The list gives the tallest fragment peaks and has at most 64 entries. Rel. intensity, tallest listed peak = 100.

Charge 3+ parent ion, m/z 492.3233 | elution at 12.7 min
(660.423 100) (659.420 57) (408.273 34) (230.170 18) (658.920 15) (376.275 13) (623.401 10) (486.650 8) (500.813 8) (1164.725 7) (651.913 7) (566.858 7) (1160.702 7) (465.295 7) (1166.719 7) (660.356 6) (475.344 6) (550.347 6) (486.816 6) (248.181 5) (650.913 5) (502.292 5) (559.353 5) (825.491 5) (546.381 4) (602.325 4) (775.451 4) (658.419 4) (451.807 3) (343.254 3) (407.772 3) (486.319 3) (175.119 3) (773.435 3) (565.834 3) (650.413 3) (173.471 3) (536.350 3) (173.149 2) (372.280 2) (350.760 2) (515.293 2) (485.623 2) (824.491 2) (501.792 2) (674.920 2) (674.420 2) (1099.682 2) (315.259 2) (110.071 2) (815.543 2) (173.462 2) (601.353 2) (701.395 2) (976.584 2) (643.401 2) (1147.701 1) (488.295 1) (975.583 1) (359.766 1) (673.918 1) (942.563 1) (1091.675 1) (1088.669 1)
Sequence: (tmt)-LK(tmt)DNAVK(tmt)
Match probability: 0.99
Other possibilities: none
Mods: a TMT 6/10/11-plex tag on the N-terminus, a TMT 6/10/11-plex tag on K2 and a TMT 6/10/11-plex tag on K7; Molecular formula: C58[13C]12H122N13[15N]3O17; Matched intensity: 52%; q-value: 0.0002; Measured neutral mass: 1473.948 Da; Residues the ladder does not order: none
Matched peaks: 660.423 -> y4, 408.273 -> b3++, 230.170 -> intact tag, 376.275 -> y1, 486.650 -> parent-NH3+++, 500.813 -> b5++, 566.858 -> y6++, 465.295 -> b4++, 475.344 -> y2, 550.347 -> b6++, 546.381 -> y3, 775.451 -> y5, 343.254 -> b1, 486.319 -> parent-H2O+++, 350.760 -> b2++, 1099.682 -> b6, 315.259 -> a1, 815.543 -> b3, 643.401 -> y4-NH3

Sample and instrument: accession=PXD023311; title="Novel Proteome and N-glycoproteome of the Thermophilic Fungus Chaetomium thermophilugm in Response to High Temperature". The sample is from Thermochaetoides thermophila. Conditions of this sample: strain: CGMCC 3.17990; material: mycelium; medium: CCM medium; time: 3 days growth; temperature: 30, 50 and 55 °C mixed in one TMT set; fraction: 15. Protease used: trypsin. Tandem mass spectra were obtained on Q Exactive Plus by means of HCD fragmentation.